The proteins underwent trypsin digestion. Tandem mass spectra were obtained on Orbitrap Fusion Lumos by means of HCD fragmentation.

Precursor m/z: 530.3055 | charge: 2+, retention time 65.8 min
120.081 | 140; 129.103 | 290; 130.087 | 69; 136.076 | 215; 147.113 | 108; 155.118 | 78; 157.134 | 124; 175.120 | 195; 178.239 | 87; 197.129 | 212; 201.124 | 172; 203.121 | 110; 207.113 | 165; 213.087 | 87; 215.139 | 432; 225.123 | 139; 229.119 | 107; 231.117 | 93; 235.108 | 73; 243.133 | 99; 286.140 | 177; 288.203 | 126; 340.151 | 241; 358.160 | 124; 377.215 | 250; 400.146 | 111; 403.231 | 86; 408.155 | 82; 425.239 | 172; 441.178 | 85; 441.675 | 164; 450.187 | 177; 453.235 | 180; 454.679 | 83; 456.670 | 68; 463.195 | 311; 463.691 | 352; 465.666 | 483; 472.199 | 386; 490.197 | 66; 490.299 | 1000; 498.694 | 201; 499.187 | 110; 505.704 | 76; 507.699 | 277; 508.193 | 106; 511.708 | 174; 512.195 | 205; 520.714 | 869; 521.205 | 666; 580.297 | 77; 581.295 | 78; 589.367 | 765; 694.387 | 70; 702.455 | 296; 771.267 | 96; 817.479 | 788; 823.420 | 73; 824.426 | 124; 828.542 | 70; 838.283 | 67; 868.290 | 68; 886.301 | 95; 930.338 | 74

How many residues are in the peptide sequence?
Its length is 9 residues.

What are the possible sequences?
ELDLVLTTR (prob. 99%)

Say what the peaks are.
y1 175.12, a2 215.14, b2-H2O 225.12, b2 243.13, b3-H2O 340.15, b3 358.16, y3 377.22, b4-H2O 453.24, y4 490.30, y5 589.37, y6 702.46, y7 817.48

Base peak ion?
The peak at m/z 490.299 belongs to y4, i.e. the last 4 residues (LTTR), charge 1+.